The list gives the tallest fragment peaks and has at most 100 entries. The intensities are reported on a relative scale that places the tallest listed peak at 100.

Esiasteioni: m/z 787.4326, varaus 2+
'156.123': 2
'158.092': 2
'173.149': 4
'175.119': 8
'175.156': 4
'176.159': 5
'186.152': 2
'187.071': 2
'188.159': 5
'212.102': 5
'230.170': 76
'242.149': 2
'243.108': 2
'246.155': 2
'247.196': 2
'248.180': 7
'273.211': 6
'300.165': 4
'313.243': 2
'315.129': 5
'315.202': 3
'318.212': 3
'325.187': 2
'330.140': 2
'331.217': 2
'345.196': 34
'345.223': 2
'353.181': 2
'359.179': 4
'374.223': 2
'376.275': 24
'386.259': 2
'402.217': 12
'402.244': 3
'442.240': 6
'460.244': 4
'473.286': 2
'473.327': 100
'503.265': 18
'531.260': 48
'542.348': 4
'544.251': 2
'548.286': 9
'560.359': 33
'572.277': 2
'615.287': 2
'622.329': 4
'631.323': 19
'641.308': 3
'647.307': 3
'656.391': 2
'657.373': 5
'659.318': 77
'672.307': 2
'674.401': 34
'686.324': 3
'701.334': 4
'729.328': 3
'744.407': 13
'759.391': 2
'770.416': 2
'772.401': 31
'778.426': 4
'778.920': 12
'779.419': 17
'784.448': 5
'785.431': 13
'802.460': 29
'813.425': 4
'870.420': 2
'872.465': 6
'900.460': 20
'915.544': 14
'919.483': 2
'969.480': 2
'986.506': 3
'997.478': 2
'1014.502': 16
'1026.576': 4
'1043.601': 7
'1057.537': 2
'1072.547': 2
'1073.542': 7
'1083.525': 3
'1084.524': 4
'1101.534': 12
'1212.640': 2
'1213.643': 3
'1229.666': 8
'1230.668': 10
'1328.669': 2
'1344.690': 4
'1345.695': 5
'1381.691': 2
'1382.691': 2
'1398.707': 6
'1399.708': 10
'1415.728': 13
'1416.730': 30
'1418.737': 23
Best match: [+229.1629]-DGEQIQNSPK[+229.1629] (confidence 0.99)
Modified residues: a TMT 6/10/11-plex tag on the N-terminus and a TMT 6/10/11-plex tag on K10
Formula: C61[13C]8H114N16[15N]2O23
Monoisotopic mass: 1572.8513 Da
Error: -0.4 ppm
Protein match: Stretchin-Mlck, isoform R (Strn-Mlck, A1ZA73)
Position in protein: 1281-1290
Precursor neutral mass: 1572.851 Da
Order not shown by the fragments: none
Assigned peaks:
m/z 187.071: internal GE
m/z 230.170: intact tag
m/z 242.149: internal QI
m/z 243.108: internal QN
m/z 315.129: internal GEQ
m/z 330.140: internal QNS
m/z 345.196: b1
m/z 374.223: a2
m/z 376.275: y1
m/z 402.217: b2
m/z 473.327: y2
m/z 503.265: a3
m/z 531.260: b3
m/z 542.348: y3-H2O
m/z 560.359: y3
m/z 631.323: a4
m/z 641.308: b4-H2O
m/z 656.391: y4-H2O
m/z 657.373: y4-NH3
m/z 659.318: b4
m/z 674.401: y4
m/z 744.407: a5
m/z 772.401: b5
m/z 778.426: precursor-H2O 2+
m/z 778.920: precursor-NH3 2+
m/z 779.419: precursor-NH3 2+ isotope
m/z 784.448: y5-H2O
m/z 785.431: y5-NH3
m/z 802.460: y5
m/z 872.465: a6
m/z 900.460: b6
m/z 915.544: y6
m/z 986.506: a7
m/z 997.478: b7-NH3
m/z 1014.502: b7
m/z 1026.576: y7-NH3
m/z 1043.601: y7
m/z 1073.542: a8
m/z 1083.525: b8-H2O
m/z 1084.524: b8-H2O isotope
m/z 1101.534: b8
m/z 1212.640: y9-NH3
m/z 1213.643: y9-NH3 isotope
m/z 1229.666: y9
m/z 1230.668: y9 isotope

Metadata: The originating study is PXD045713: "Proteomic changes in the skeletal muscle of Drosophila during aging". Sample from Drosophila melanogaster. The sample: run type: fraction series; strain: w1118; material: thorax (skeletal muscle), male; mixed conditions: age 1 week and 8 weeks; fraction: 4. Digest: trypsin. Mass spectrometer: Orbitrap Fusion. Fragmentation method: HCD.